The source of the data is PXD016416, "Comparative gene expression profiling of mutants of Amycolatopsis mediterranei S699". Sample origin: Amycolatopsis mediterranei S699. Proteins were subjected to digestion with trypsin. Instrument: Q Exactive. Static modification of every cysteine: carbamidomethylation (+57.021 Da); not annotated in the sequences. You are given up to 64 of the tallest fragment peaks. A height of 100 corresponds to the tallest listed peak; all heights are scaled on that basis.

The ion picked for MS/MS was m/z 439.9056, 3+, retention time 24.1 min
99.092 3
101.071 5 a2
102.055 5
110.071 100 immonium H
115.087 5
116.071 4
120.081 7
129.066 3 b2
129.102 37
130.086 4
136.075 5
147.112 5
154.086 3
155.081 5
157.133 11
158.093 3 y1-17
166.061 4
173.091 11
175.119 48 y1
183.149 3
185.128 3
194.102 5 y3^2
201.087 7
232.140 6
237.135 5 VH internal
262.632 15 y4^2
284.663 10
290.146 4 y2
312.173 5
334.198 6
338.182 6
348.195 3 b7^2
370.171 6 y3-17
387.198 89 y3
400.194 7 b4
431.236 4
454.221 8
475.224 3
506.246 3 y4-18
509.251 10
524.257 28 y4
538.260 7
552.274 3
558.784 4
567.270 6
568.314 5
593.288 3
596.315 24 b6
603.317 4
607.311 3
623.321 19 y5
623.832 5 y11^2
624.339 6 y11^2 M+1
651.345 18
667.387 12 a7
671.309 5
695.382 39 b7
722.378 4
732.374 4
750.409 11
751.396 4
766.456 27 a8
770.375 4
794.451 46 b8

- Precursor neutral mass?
  Mass (neutral) 1316.695 Da, computed as (m/z − 1.00728) × 3.

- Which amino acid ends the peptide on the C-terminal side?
  Arginine [R].

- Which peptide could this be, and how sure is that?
  AGDRPVVVHPDR (near certain)

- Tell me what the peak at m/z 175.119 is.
  m/z 175.119 is labelled y1, which refers to the last residue (R), charge 1+.

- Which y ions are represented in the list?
  y1, y2, y3, y4, y5 and y11.

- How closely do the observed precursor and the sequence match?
  Compared with the calculated m/z (439.9056), the error amounts to 0.0 ppm.

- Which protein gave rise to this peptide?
  Diaminopimelate epimerase (dapF, A0A9R0NUL5), residues 108 to 119.